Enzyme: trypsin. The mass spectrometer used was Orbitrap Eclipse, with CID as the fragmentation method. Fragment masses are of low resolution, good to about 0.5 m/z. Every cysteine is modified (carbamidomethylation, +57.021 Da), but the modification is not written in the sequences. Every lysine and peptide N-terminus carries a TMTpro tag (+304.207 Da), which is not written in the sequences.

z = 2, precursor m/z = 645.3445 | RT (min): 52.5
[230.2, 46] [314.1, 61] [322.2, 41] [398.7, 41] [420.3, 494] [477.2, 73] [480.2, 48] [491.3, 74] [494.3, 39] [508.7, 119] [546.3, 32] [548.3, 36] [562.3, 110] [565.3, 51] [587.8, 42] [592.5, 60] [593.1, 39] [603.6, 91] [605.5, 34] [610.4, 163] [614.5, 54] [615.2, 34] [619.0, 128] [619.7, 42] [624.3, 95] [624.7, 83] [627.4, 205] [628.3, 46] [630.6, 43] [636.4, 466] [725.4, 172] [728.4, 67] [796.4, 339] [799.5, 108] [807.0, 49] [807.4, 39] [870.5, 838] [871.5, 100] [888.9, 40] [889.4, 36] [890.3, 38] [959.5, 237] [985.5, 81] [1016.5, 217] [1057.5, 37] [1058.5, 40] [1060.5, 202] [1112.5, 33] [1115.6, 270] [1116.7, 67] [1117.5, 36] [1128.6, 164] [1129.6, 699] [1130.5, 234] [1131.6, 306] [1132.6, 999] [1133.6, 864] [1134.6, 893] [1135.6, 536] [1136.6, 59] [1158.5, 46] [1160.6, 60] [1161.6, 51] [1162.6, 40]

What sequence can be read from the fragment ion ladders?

With m/z 645.3445 and charge 2+, the precursor has a neutral mass of 1288.674 Da.

Start at 19.018 (water plus a proton) and follow the y series from the C-terminus:
y? 494.3: +475.3 = a gap (residues unknown)
y? 565.3: +71.0 = A
y? 728.4: +163.1 = Y
y? 799.5: +71.1 = A
y? 870.5: +71.0 = A
Between the last y ion and the whole peptide (MH+): 419.2 = D with the terminal +304.21

b ladder (N-terminus first), start = proton (1.007):
b1 420.3: +419.3 = D with the terminal +304.21
b2 491.3: +71.0 = A
b3 562.3: +71.0 = A
b4 725.4: +163.1 = Y
b5 796.4: +71.0 = A
b6 959.5: +163.1 = Y
b7 1016.5: +57.0 = G
b8 1115.6: +99.1 = V
How far from the last b ion to MH+ minus water? 156.1 = R

Peptide matched to the spectrum: DAAYAYGVR, computed mass 1288.674 Da.

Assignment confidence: very strong, 99%
Interpreted peaks:
  314.1 y3-NH3
  420.3 b1
  477.2 y4-NH3
  491.3 b2
  494.3 y4
  548.3 y5-NH3
  562.3 b3
  565.3 y5
  636.4 prec-H2O 2+
  725.4 b4
  728.4 y6
  796.4 b5
  799.5 y7
  870.5 y8
  871.5 y8 M+1
  959.5 b6
  1016.5 b7
  1115.6 b8
  1116.7 b8 M+1